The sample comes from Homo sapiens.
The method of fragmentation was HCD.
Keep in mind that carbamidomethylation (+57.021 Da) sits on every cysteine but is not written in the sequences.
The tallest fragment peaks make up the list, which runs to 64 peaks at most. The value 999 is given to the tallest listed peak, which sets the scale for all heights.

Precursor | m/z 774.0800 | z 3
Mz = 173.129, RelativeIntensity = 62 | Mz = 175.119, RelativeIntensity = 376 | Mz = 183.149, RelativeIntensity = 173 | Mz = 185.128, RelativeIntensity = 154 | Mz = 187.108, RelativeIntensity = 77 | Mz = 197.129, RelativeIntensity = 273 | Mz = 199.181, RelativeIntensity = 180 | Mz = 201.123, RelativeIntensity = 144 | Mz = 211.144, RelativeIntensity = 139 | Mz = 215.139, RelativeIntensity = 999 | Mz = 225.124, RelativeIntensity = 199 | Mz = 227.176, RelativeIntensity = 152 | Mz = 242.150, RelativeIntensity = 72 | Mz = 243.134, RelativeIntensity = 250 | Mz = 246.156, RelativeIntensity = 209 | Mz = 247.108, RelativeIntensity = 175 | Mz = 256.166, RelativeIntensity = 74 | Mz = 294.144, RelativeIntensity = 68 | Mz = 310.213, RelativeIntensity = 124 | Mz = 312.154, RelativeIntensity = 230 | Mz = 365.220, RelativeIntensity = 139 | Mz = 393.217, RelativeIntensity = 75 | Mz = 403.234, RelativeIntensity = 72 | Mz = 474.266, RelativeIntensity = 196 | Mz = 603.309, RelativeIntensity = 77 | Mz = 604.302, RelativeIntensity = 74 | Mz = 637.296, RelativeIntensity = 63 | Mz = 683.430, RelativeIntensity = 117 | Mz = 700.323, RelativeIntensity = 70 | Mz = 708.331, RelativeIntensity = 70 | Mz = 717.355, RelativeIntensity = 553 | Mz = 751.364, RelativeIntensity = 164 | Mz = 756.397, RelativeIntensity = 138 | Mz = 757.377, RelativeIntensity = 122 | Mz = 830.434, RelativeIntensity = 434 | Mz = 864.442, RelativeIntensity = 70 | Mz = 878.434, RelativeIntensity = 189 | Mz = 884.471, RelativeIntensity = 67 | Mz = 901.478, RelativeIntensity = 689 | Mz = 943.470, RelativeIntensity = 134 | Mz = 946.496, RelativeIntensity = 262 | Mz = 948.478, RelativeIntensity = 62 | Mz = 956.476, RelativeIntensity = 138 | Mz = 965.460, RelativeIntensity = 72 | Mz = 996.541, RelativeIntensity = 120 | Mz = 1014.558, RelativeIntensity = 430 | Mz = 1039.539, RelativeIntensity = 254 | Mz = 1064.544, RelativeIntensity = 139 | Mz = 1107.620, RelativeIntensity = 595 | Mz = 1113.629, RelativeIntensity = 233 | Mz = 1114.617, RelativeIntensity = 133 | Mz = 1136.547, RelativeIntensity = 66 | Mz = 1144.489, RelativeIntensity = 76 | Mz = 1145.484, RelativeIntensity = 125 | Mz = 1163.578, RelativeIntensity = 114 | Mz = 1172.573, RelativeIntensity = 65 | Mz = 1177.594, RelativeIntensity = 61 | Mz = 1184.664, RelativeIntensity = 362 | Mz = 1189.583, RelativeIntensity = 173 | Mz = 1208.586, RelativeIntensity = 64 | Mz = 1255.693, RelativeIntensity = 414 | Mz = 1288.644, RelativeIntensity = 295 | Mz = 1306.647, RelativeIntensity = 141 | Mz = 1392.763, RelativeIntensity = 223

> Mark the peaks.
175.119 y1 | 403.234 y3 | 474.266 y4 | 603.309 y5 | 717.355 y6 | 830.434 y7 | 901.478 y8 | 1014.558 y9 | 1113.629 y10 | 1184.664 y11 | 1255.693 y12 | 1392.763 y13 | 946.496 y18^2+ | 1039.539 y20^2+ | 243.134 b2 | 1136.547 b11 | 604.302 b12^2+ | 1306.647 b13 | 700.323 y6-NH3 | 996.541 y9-H2O | 225.124 b2-H2O | 312.154 b3-H2O | 1189.583 b12-H2O | 1288.644 b13-H2O | 1064.544 b21-H2O^2+ | 215.139 a2 | 173.129 int LS-CO | 185.128 int AL | 187.108 int SV | 201.123 int LS | 242.150 int AAV | 256.166 int AAL

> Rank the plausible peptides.
ELSVDEAALHAAVIAINEAIDR - high, 99%

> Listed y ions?
y1, y3, y4, y5, y6, y7, y8, y9, y10, y11, y12, y13, y18 and y20.